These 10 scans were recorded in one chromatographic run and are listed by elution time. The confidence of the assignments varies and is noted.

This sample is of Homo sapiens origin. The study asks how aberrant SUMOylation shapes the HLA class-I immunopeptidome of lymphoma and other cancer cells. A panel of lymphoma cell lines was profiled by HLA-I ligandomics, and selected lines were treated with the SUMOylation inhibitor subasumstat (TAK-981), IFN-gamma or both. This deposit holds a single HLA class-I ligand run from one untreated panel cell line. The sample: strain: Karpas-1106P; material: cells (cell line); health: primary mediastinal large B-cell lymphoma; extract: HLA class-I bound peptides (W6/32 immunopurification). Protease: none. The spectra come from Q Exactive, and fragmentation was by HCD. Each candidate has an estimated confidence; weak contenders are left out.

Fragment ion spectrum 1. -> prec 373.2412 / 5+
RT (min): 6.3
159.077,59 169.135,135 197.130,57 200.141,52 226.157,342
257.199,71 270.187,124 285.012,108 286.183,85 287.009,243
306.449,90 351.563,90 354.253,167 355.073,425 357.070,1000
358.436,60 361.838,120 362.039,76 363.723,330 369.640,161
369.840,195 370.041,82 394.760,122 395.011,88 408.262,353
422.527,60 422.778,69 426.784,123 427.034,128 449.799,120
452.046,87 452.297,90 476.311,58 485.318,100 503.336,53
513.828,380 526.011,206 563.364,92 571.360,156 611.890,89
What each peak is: 571.360 [y6] | 286.183 [y6^2] | 449.799 [y9^2 +AKK] | 485.318 [y10^2 +A] | 513.828 [y11^2 +G] | 563.364 [y12^2 +V] | 611.890 [y13^2 +P] | 408.262 [y13^3] | 526.011 [y16^3 +PKK] | 361.838 [y18^5 +TK] | 159.077 [b2 +GT] | 369.640 [precursor-H2O^5] | 369.840 [precursor-NH3^5] | 354.253 [internal KPK] | 362.039 [y18^5+i] | 370.041 [precursor-NH3^5+i]
Call: GTKPKKPVGAAKKPKKAAG [90%]

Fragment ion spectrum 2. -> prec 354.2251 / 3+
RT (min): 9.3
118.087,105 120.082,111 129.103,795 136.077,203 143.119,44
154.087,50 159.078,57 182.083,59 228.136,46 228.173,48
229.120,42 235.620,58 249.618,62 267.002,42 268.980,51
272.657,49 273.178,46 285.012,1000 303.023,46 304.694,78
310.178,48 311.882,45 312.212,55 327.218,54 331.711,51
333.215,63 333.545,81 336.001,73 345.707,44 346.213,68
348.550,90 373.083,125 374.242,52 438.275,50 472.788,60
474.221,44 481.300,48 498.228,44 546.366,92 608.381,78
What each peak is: 118.087 [y1 +V] | 374.242 [y3 +KQ] | 228.136 [y2-H2O] | 229.120 [y2-NH3] | 348.550 [precursor-NH3^3]
Call: KM(ox)LAKVKQV [35%]; or LNKPGLKYK [20%]; or KM(ox)IGIKKVQ [10%]

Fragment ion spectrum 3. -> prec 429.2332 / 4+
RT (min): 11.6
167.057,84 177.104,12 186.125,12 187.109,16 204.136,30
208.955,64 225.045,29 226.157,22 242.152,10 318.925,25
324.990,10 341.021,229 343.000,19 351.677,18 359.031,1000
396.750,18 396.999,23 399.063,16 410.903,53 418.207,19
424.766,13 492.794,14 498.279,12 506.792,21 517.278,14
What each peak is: 351.677 [y7^2] | 506.792 [b8^2] | 226.157 [b4-H2O^2] | 498.279 [b8-NH3^2]
Call: KIQVYSRHPAENGKS [60%]

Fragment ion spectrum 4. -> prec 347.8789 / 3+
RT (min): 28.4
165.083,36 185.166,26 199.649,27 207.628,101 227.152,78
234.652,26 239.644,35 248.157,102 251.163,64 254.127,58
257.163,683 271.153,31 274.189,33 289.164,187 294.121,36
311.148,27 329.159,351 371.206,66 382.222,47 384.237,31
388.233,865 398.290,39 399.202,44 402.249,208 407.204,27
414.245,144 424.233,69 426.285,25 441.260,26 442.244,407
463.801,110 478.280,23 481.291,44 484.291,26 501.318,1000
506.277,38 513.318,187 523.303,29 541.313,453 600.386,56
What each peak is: 274.189 [y2 +RV] | 388.233 [y3 +N] | 501.318 [y4 +I] | 251.163 [y4^2] | 600.386 [y5 +V] | 463.801 [y8^2 +GRL] | 329.159 [b3 +DGR] | 165.083 [b3^2] | 442.244 [b4 +L] | 541.313 [b5 +V] | 257.163 [y2-NH3] | 371.206 [y3-NH3] | 484.291 [y4-NH3] | 311.148 [b3-H2O] | 424.233 [b4-H2O] | 523.303 [b5-H2O] | 414.245 [a4] | 513.318 [a5] | 271.153 [internal NR] | 384.237 [internal INR] | 426.285 [internal GRLV]
Call: DGRLVINRV [99%]

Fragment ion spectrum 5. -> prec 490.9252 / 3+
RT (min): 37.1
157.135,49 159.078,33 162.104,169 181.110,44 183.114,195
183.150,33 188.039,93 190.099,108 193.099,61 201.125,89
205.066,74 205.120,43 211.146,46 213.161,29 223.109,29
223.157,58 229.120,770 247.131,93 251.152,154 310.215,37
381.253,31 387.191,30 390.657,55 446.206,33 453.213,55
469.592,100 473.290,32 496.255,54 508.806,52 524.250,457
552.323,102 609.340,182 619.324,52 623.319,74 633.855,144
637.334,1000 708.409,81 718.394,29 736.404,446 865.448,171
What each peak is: 205.120 [y2 +SV] | 473.290 [y8^2] | 508.806 [y9^2 +A] | 552.323 [y10^2 +S] | 633.855 [y11^2 +Y] | 205.066 [b2 +GM(ox)] | 469.592 [precursor-CH4SO^3]
Call: GM(ox)YSAEELKKLSV [90%]

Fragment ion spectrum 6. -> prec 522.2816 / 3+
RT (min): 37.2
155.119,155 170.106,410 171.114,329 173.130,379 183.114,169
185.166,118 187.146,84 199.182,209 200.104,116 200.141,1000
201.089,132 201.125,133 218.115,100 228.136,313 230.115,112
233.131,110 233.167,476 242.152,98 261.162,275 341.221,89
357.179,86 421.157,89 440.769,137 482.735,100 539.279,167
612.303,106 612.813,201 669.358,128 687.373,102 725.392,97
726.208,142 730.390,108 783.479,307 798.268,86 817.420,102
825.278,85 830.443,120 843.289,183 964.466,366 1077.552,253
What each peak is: 964.466 [y8] | 482.735 [y8^2] | 1077.552 [y9 +L] | 539.279 [y9^2] | 612.813 [y10^2 +F] | 669.358 [y11^2 +I] | 228.136 [b2 +NI] | 341.221 [b3 +I] | 200.141 [a2]
Call: NIIFLSDQTKEKE [90%]

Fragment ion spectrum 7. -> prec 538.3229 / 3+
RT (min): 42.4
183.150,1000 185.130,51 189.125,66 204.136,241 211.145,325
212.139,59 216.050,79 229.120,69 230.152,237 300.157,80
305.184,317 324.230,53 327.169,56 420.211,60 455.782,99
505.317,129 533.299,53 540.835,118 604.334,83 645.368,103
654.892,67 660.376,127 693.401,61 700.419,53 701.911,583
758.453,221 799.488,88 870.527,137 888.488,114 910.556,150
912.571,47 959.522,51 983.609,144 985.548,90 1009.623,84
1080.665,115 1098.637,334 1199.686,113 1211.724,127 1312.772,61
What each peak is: 204.136 [y2 +KG] | 305.184 [y3 +T] | 420.211 [y4 +D] | 533.299 [y5 +L] | 604.334 [y6 +A] | 645.368 [y12^2] | 701.911 [y13^2 +L] | 758.453 [y14^2 +I] | 211.145 [b2 +PI] | 324.230 [b3 +L] | 910.556 [b8] | 455.782 [b8^2] | 1009.623 [b9 +V] | 505.317 [b9^2] | 1080.665 [b10 +A] | 540.835 [b10^2] | 654.892 [b12^2 +LD] | 693.401 [y13-NH3^2] | 183.150 [a2] | 185.130 [internal AL] | 212.139 [internal TK-H2O] | 229.120 [internal LD] | 230.152 [internal TK] | 300.157 [internal ALD]
Call: PILYRPVAVALDTKG [99%]

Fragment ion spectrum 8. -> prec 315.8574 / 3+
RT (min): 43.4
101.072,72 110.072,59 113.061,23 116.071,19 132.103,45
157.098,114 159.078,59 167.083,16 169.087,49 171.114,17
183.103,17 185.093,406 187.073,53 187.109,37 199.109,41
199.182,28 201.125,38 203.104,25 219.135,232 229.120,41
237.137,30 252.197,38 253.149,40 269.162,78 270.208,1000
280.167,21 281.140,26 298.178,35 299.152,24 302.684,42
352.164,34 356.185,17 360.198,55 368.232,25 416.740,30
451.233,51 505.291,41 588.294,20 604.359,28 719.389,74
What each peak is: 132.103 [y1 +L] | 269.162 [y2 +H] | 368.232 [y3 +V] | 505.291 [y4 +H] | 253.149 [y4^2] | 604.359 [y5 +V] | 302.684 [y5^2] | 719.389 [y6 +D] | 360.198 [y6^2] | 416.740 [y7^2 +I] | 199.182 [a2] | 110.072 [immonium H]
Call: LIDVHVHL [99%]

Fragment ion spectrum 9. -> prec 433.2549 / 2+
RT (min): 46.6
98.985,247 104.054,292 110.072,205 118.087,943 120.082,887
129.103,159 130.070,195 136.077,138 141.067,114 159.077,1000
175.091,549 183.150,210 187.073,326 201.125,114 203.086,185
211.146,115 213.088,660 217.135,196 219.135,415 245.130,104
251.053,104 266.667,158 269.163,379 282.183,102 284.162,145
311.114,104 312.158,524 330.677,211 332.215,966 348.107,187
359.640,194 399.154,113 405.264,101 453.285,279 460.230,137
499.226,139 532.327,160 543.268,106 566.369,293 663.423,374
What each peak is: 269.163 [y2 +HL] | 453.285 [y4 +AL] | 566.369 [y5 +L] | 663.423 [y6 +P] | 332.215 [y6^2] | 203.086 [b2 +MA] | 175.091 [a2] | 282.183 [internal APL] | 532.327 [internal PLALH] | 104.054 [immonium M] | 110.072 [immonium H]
Call: MAPLALHL [95%]

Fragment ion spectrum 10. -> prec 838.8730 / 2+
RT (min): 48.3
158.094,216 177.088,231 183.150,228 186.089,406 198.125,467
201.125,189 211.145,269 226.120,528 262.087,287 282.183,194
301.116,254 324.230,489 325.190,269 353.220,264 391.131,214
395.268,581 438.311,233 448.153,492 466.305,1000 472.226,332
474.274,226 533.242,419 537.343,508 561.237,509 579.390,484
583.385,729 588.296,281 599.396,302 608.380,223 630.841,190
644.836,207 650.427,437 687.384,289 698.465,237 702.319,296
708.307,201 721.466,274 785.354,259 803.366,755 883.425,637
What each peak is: 883.425 [y7] | 186.089 [b2 +NA] | 301.116 [b3 +D] | 158.094 [a2]
Call: NADMNTFPTFKFED [60%]